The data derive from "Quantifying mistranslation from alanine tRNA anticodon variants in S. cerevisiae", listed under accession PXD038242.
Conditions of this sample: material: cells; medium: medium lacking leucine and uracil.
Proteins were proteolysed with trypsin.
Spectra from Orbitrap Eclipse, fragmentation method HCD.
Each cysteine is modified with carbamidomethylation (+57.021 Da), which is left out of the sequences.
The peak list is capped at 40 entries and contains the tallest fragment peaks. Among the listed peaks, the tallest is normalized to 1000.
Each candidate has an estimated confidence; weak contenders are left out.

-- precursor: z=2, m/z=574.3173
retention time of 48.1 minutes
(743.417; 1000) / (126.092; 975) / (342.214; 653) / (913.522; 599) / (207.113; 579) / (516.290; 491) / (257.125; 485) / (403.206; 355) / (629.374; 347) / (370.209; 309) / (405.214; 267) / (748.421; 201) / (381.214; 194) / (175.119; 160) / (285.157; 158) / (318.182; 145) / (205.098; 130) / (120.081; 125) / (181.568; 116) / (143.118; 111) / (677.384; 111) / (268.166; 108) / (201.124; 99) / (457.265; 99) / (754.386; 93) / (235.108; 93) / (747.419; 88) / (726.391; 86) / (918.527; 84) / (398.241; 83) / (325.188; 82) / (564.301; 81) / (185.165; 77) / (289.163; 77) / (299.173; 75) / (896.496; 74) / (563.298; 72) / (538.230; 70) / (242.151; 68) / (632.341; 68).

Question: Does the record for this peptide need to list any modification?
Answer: Yes: acetylation on K3.

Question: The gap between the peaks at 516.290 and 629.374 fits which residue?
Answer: The step is 113.084; leucine or isoleucine (L/I) has residue mass 113.084 and matches it.

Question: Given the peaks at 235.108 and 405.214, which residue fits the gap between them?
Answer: Observed 170.106, residue mass 170.106, matched to lysine (K) with acetylation.

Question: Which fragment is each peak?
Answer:
m/z 175.119: y1 +R
m/z 289.163: y2 +N
m/z 403.206: y3 +N
m/z 516.290: y4 +I
m/z 629.374: y5 +L
m/z 743.417: y6 +N
m/z 913.522: y7 +K[Acetyl]
m/z 457.265: y7^2
m/z 235.108: b2 +SF
m/z 405.214: b3 +K[Acetyl]
m/z 632.341: b5 +NL
m/z 726.391: y6-17
m/z 896.496: y7-17
m/z 207.113: a2
m/z 285.157: internal K[Acetyl]N
m/z 318.182: internal FK[Acetyl]
m/z 398.241: internal K[Acetyl]NL
m/z 120.081: immonium F
m/z 126.092: immonium K(ac)-17
m/z 143.118: immonium K(ac)

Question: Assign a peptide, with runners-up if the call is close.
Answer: SFK[Acetyl]NLINNR (99%)